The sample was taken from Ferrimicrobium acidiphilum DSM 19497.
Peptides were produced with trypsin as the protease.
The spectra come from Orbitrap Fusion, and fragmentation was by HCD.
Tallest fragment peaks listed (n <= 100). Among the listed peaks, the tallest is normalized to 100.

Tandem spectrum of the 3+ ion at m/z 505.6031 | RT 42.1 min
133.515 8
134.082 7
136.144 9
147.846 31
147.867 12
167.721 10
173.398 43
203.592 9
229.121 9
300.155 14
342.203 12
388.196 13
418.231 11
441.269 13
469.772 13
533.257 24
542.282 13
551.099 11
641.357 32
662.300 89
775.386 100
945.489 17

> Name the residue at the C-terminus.
Lysine, K.

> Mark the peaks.
- VEA internal, 300.155
- b3, 342.203
- y7 2+, 388.196
- y4, 418.231
- b4, 441.269
- y5, 533.257
- b6, 641.357
- y6, 662.300
- y7, 775.386
- y9, 945.489

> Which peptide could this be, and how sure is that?
ELVVEAVIEDEAAK [firm, 99%]

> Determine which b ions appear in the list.
b3, b4 and b6.

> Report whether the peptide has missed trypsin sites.
Zero.

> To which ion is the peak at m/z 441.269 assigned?
m/z 441.269 corresponds to b4, i.e. the first 4 residues (ELVV), charge 1+.

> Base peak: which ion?
The peak at m/z 775.386 is y7: the last 7 residues (IEDEAAK), charge 1+.